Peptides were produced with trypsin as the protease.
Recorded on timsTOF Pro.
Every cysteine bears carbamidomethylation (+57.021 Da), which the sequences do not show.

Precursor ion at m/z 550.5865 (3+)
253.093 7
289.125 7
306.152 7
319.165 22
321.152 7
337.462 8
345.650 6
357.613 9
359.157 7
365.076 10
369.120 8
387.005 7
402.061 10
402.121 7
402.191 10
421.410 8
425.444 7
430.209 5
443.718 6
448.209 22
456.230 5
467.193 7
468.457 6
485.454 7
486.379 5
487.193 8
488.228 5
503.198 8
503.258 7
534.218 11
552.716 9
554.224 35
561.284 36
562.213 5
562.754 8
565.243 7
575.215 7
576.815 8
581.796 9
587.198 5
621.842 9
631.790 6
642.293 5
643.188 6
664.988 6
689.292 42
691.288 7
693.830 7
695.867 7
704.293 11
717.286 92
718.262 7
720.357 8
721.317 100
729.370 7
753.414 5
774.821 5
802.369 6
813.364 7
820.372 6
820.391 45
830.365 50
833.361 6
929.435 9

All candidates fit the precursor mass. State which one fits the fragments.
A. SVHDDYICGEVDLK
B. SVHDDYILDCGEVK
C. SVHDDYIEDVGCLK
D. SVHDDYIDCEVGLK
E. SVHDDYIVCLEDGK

Answer: E

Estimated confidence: confident
Fragment matches:
HD internal	253.09
b(3)-H2O	306.15
y(3)	319.17
y(7)-NH3 2+	402.19
y(4)	448.21
VHDD internal	467.19
b(5)	554.22
y(5)	561.28
a(6)	689.29
y(6)-NH3	704.29
b(6)	717.29
y(6)	721.32
y(7)-H2O	802.37
y(7)	820.39
b(7)	830.37
b(8)	929.44